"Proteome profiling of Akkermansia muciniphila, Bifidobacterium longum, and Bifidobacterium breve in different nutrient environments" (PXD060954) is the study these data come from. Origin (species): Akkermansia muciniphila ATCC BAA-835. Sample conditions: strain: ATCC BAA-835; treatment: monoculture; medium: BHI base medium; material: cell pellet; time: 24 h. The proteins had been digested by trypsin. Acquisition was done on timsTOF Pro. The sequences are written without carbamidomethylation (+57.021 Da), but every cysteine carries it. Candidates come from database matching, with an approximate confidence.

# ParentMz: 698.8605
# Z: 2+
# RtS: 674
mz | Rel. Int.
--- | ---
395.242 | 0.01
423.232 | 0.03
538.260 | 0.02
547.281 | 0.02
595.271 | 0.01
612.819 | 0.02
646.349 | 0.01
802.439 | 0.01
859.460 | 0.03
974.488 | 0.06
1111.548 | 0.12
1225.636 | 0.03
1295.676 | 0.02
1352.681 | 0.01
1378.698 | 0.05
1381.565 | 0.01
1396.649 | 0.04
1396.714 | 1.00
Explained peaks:
395.242  a(4)
423.232  b(4)
538.260  b(5)
547.281  y(5)
612.819  y(12)²⁺
646.349  y(6)
802.439  y(8)
859.460  y(9)
974.488  y(10)
1111.548  y(11)
1295.676  y(13)
1396.714  precursor
Proposed sequence: TALHDGGVVISGDR [0.99]
PTMs: none | Calculated monoisotopic mass: 1395.7106 Da | Explained intensity: 90% | Species: Akkermansia muciniphila | Measured neutral mass: 1395.706 Da